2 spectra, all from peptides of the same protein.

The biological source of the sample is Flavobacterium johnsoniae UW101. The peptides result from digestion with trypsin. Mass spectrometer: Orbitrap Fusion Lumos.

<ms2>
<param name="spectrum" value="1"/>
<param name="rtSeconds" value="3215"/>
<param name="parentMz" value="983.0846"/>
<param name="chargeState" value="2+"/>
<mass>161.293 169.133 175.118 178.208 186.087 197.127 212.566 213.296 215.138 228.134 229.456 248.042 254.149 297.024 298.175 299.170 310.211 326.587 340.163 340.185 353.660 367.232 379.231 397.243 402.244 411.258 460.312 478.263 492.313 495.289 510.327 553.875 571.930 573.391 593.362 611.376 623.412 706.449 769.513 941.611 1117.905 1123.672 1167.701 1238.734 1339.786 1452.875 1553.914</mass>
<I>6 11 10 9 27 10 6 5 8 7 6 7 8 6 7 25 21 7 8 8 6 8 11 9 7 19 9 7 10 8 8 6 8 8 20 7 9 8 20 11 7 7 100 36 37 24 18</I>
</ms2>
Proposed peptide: ANLLTLTAPELTVLLGGLR
Confidence: confident, 99%
Fragment matches: 175.118: y1, 186.087: b2, 197.127: int. LT-H2O, 215.138: int. LT, 228.134: int. NL, 299.170: b3, 340.185: int. PEL, 402.244: y4, 495.289: b5-H2O, 611.376: y6-NH3, 941.611: y9, 1167.701: y11, 1238.734: y12, 1339.786: y13, 1452.875: y14, 1553.914: y15

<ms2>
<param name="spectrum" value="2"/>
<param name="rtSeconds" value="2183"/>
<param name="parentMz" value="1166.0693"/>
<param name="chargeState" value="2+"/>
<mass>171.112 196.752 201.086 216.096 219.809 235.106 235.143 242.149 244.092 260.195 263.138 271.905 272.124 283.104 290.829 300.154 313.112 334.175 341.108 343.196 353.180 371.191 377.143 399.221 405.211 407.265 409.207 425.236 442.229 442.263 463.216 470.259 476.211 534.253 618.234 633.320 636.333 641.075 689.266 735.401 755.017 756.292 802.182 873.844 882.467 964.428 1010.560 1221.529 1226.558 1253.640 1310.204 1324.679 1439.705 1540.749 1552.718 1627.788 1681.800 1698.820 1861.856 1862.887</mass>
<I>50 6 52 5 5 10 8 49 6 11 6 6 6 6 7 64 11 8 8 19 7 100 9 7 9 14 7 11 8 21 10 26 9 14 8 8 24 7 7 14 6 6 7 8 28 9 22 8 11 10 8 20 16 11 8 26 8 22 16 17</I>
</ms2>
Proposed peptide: AVAEVYASTDANEKFVNDFIK
Confidence: confident, 99%
Fragment matches: 171.112: b2, 201.086: int. AE, 216.096: int. NE-CO, 235.106: int. YA, 235.143: int. VY-CO, 242.149: b3, 244.092: int. NE, 260.195: y2, 263.138: int. VY, 300.154: int. VAE, 334.175: int. VYA, 343.196: a4, 353.180: b4-H2O, 371.191: b4, 377.143: int. NDF, 399.221: int. VAEV, 405.211: int. EKF, 407.265: y3, 442.263: a5, 463.216: int. AEVY, 470.259: b5, 476.211: int. FVND, 633.320: b6, 636.333: y5, 735.401: y6, 882.467: y7, 1010.560: y8, 1253.640: y10, 1324.679: y11, 1439.705: y12, 1540.749: y13, 1627.788: y14, 1681.800: y15-NH3, 1698.820: y15

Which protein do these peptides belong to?
Catalase-peroxidase (katG, A5FD11).

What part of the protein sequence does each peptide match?
ANLLTLTAPELTVLLGGLR (630-648), AVAEVYASTDANEKFVNDFIK (723-743).

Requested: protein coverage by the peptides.
Coverage: 40 of 757 residues, 5%.